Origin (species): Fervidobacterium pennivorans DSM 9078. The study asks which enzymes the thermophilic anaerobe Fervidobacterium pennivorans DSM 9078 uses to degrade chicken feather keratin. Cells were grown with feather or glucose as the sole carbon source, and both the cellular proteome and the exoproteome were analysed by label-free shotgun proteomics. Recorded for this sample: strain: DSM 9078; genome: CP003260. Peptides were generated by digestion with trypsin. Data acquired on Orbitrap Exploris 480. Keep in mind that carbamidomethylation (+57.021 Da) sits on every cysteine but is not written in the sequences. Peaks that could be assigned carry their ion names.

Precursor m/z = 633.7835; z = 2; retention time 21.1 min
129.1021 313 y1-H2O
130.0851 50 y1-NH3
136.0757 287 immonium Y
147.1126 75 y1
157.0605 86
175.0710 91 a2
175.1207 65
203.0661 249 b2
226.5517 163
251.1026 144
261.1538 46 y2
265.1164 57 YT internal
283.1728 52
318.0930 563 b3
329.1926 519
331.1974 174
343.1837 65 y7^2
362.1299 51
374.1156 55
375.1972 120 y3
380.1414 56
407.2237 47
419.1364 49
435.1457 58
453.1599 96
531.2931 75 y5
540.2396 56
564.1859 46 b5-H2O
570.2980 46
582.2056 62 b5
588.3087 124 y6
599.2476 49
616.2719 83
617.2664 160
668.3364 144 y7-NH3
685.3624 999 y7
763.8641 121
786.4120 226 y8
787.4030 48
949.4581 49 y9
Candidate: SDDYTPGGVNNK
Confidence: confident, 99%
PTMs: none
Formula: C52H79N15O22
Share of listed intensity explained: 63%
From protein: Radical SAM protein YgiQ (Ferpe_0790, H9UBL3)
Organism: Fervidobacterium pennivorans
Observed mass: 1265.552 Da